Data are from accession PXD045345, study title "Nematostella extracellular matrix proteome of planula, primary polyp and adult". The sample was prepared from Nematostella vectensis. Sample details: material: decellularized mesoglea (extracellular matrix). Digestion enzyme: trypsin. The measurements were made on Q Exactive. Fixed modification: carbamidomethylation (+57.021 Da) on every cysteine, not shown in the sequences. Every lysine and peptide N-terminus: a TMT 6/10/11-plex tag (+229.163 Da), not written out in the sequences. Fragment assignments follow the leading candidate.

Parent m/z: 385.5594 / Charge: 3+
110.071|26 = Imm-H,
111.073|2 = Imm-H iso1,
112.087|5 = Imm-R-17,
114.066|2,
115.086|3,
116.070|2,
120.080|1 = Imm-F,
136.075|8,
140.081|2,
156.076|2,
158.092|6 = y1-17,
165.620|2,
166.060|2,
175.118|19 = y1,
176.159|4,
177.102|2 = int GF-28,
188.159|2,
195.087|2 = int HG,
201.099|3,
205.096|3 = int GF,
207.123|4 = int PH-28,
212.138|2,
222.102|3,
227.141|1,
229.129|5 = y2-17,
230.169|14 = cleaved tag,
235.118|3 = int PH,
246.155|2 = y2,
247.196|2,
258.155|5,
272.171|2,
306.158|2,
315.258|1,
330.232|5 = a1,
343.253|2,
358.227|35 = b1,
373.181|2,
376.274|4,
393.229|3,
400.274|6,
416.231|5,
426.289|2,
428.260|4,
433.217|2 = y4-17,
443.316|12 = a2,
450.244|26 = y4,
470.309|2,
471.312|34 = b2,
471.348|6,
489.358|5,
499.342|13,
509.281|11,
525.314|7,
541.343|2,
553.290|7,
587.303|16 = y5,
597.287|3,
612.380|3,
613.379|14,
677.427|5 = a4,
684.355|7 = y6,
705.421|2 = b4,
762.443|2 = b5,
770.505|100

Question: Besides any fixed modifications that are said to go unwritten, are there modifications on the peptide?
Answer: No, none.

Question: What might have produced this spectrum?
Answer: QIPHGFAR
Estimated confidence: 0.99

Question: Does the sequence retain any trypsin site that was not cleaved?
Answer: Zero missed sites.

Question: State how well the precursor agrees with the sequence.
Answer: By calculation the m/z is 385.5592, which means an error of +0.4 ppm.